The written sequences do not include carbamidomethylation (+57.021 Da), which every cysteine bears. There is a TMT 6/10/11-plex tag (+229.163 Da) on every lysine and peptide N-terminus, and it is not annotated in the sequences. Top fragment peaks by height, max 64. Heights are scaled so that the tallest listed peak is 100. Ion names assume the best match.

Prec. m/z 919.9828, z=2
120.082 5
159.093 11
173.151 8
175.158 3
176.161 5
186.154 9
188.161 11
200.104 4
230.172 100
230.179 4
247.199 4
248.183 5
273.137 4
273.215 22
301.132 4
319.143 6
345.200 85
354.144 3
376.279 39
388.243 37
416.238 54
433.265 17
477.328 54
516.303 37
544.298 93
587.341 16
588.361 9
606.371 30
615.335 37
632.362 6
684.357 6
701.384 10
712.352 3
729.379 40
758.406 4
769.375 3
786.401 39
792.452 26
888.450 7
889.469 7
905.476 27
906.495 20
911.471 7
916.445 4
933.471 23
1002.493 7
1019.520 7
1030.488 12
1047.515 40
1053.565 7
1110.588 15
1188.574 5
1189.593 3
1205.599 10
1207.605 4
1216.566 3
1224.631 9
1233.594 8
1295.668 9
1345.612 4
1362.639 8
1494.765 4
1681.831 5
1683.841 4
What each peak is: 230.17 [tag ion], 544.30 [b3], 345.20 [b1], 477.33 [y2], 416.24 [b2], 729.38 [b5], 1047.52 [b8], 376.28 [y1], 786.40 [b6], 615.34 [b4], 388.24 [a2], 516.30 [a3], 606.37 [y3], 905.48 [a7], 792.45 [y4], 933.47 [b7], 906.50 [y5], 587.34 [a4], 1110.59 [y7], 1030.49 [b8-NH3], 159.09 [imm(W)], 701.38 [a5], 1205.60 [a9], 588.36 [y3-H2O], 1295.67 [y9], 1224.63 [y8], 1362.64 [b10], 1233.59 [b9], 1053.57 [y6], 1019.52 [a8], 889.47 [y5-NH3], 911.47 [precursor-NH3++], 319.14 [int(NGF)], 120.08 [imm(F)], 1494.77 [y11], 1345.61 [b10-NH3], 758.41 [a6], 301.13 [int(NW)], 1207.61 [y8-NH3], 273.14 [int(NW-CO)], 200.10 [int(AQ)], 916.45 [b7-NH3], 712.35 [b5-NH3], 769.38 [b6-NH3], 1216.57 [b9-NH3]
Possible peptides:
* DAQANGFNWETK (99%)
Theoretical neutral mass: 1837.9365 Da; Precursor error: +7.9 ppm; Share of listed intensity explained: 88%; Backbone bonds with an ion: 11 of 11; Protein's organism: Desulfitobacterium hafniense; Observed mass: 1837.951 Da; Residues the ladder does not order: none

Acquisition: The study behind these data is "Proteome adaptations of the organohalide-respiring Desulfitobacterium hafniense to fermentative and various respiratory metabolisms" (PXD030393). Sample species: Desulfitobacterium hafniense DCB-2. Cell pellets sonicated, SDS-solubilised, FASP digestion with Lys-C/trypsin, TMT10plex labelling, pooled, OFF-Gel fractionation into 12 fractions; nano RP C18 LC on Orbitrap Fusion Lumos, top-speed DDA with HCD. Recorded for this sample: strain: DCB-2; material: cells; extract: OFF-Gel peptide fraction; fraction: 01. Proteins were proteolysed with trypsin. How were the spectra acquired? On Orbitrap Fusion Lumos, using HCD.